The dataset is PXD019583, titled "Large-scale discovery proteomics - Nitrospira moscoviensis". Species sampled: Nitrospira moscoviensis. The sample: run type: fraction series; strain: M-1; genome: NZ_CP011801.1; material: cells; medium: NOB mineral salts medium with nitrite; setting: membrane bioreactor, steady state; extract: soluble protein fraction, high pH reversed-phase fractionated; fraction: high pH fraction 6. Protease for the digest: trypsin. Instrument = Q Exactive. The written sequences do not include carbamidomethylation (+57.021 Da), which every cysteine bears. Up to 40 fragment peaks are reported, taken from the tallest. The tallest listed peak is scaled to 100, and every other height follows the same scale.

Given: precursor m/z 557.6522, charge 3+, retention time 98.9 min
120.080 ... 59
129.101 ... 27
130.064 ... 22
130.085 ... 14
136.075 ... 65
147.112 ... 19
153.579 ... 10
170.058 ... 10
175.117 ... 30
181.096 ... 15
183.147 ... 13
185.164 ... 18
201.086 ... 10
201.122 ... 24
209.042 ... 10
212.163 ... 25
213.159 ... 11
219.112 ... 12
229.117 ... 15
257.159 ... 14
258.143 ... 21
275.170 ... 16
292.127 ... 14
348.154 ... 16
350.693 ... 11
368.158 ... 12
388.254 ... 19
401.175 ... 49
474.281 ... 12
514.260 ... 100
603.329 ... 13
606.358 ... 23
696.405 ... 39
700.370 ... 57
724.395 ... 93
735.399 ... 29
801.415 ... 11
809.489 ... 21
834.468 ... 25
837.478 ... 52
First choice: REDIPLLVEAFLQK [0.99]
Calculated mass: 1669.9403 Da; Precursor error: -3.3 ppm; Matched intensity: 70%; Cleavages seen: 9 of 13; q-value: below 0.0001; From protein: Transcriptional regulatory protein ZraR (zraR, A0A0K2GHG5); Organism: Nitrospira moscoviensis; Observed mass: 1669.935 Da; Stretches of unproven order: R1-D3, P5-L6, A10-F11
Ion assignments:
mz,ion
120.08,immonium F
129.10,y1-H2O
130.09,y1-NH3
147.11,y1
185.16,int(LV-CO)
201.09,int(EA)
201.12,int(DI-CO)
213.16,int(LV)
219.11,int(AF)
229.12,int(DI)
257.16,y2-H2O
258.14,y2-NH3
275.17,y2
348.15,int(EAF)
388.25,y3
401.18,b3
474.28,y8(2+)
514.26,b4
606.36,y5
696.41,a6
724.40,b6
735.40,y6
809.49,a7
834.47,y7
837.48,b7